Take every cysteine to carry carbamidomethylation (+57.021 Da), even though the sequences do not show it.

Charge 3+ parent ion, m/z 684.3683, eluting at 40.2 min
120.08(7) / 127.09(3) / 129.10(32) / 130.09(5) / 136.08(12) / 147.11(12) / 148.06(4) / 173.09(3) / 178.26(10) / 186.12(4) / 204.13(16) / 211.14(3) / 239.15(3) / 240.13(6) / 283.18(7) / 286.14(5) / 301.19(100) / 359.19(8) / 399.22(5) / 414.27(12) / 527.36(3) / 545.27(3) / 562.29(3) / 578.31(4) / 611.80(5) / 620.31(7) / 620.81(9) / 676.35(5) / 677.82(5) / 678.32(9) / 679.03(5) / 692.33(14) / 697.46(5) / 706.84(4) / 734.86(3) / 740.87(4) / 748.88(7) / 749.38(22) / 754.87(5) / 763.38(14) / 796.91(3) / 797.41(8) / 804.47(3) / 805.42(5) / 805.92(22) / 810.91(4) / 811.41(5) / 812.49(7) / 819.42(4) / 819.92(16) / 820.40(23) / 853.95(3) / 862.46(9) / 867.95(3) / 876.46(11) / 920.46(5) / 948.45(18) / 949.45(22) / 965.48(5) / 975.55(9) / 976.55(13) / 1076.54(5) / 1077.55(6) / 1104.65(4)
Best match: AMRWFQQKYDGIILPGK
Probability: 0.99
Could also be: none
Modifications: none | Chemical formula: C96H147N25O23S | Theoretical neutral mass: 2050.0822 Da | Precursor mass error: +0.4 ppm | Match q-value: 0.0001 | Precursor neutral mass: 2050.083 Da | Residues whose order the peaks leave open: A1-R3, G11-I12
Fragment annotation:
y1 147.11
y2 204.13
y3 301.19
y4 414.27
y5 527.36
y7 697.46
y8 812.49
y9 975.55
b3 359.19
b4 545.27
b5 692.33
b7 948.45
b8 1076.54
b9^2+ 620.31
b10^2+ 677.82
b13^2+ 819.42
y1-18 129.10
y1-17 130.09
y2-18 186.12
y3-18 283.18
b13-17^2+ 810.91
a7 920.46
internal-LP 211.14
internal-DGI 286.14
internal-DGII 399.22
immonium F 120.08
immonium Y 136.08
b9^2+ isotope 620.81
b13-17^2+ isotope 811.41
b8 isotope 1077.55

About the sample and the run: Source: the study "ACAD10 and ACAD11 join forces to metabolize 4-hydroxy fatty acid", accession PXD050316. The sample comes from Homo sapiens. Sample details: material: cell lysate affinity pull-down; extract: anti-HA pull-down. Proteins were subjected to digestion with Glu-C. Instrument: Orbitrap Fusion Lumos, HCD.